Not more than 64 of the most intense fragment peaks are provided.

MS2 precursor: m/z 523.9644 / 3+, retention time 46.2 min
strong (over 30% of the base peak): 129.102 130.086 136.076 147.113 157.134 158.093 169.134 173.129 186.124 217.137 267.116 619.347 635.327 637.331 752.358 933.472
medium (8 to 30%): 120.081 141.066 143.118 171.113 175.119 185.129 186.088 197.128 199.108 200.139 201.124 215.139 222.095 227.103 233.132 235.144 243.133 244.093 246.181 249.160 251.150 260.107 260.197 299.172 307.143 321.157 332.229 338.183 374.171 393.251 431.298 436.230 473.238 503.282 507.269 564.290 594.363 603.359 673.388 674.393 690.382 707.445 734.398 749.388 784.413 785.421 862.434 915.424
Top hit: NALHAGAVELYVGKK [0.99]
Modifications: none | Elemental formula: C71H116N20O20 | Theoretical neutral mass: 1568.8675 Da | Precursor error: +2.5 ppm | Share of listed intensity explained: 34% | Source protein: FeS assembly protein SufB (sufB, Q73PX8) | Position in protein: 262-276 | Taxon: Treponema denticola
Fragment annotation:
- 129.102: y1-H2O
- 130.086: y1-NH3
- 136.076: immonium Y
- 147.113: y1
- 158.093: a2
- 186.088: b2
- 299.172: b3
- 332.229: y3
- 431.298: y4
- 436.230: b4
- 507.269: b5
- 564.290: b6
- 594.363: y5
- 635.327: b7
- 707.445: y6
- 734.398: b8

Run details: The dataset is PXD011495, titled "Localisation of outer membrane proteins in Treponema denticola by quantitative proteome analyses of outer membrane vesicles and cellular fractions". The sample was taken from Treponema denticola ATCC 35405. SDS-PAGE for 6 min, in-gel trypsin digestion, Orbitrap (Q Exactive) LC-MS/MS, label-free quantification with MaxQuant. Recorded for this sample: strain: ATCC 35405. Proteins were cut into peptides with trypsin. How were the spectra acquired? On Q Exactive, using HCD.